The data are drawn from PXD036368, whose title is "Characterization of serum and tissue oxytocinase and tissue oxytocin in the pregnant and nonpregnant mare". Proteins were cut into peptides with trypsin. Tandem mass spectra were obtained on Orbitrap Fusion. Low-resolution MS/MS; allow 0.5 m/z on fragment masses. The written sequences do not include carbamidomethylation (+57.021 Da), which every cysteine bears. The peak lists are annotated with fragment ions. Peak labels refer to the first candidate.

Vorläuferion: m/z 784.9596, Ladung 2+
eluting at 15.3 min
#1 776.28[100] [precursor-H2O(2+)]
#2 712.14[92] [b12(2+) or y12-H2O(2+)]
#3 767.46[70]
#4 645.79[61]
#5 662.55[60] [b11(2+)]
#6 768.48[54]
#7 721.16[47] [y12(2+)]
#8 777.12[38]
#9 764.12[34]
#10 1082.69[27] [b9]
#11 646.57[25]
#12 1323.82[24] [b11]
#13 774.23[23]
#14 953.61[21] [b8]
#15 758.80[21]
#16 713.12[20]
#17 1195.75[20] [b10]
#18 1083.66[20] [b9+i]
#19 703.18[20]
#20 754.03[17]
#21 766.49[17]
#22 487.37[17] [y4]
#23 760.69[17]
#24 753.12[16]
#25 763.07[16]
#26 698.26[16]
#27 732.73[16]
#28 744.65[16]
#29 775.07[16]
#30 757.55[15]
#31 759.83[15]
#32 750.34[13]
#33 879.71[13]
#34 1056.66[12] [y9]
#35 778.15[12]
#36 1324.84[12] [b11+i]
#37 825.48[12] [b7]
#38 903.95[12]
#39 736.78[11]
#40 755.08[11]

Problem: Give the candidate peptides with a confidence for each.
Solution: {"KRVEAQLQELQVK": "confident, 99%"}